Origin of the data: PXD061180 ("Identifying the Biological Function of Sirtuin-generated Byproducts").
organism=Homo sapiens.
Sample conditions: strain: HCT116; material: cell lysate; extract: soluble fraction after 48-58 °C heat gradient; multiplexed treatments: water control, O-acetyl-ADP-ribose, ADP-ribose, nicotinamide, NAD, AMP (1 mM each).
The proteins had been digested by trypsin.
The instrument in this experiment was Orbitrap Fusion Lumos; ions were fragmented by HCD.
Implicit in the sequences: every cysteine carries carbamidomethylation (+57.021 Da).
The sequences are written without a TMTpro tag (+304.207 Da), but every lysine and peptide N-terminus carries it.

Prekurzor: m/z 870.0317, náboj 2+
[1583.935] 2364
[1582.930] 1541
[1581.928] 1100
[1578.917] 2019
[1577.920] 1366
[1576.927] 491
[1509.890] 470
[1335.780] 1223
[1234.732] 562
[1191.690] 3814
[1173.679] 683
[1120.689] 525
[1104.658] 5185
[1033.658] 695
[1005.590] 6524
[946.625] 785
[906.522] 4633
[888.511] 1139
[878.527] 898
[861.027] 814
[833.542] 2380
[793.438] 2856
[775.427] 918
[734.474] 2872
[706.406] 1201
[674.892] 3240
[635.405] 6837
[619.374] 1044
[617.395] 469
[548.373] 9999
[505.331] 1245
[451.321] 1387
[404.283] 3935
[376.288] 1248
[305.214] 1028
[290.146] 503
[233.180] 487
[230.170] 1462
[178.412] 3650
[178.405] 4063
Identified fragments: y1 = 451.321; y2 = 548.373; y3 = 635.405; y4 = 734.474; y5 = 833.542; y6 = 946.625; y7 = 1033.658; y8 = 1120.689; y9 = 1234.732; y10 = 1335.780; b1 = 404.283; b2 = 505.331; b3 = 619.374; b4 = 706.406; b5 = 793.438; b6 = 906.522; b7 = 1005.590; b8 = 1104.658; b9 = 1191.690; y3-H2O = 617.395; b5-H2O = 775.427; b6-H2O = 888.511; b9-H2O = 1173.679; a1 = 376.288; a6 = 878.527; prec-H2O²⁺ = 861.027; cleaved tag = 305.214
Proposed peptide: VTNSSIVVSPK (confidence 99%)
Formula: C65[13C]14H137N15[15N]4O23
Calculated mass: 1738.0486 Da
Error: +0.2 ppm
Intensity explained: 74%
Backbone bonds with an ion: 10 of 10
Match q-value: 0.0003
Protein match: F-box only protein 6 (FBXO6, Q9NRD1)
Residues the ladder does not order: none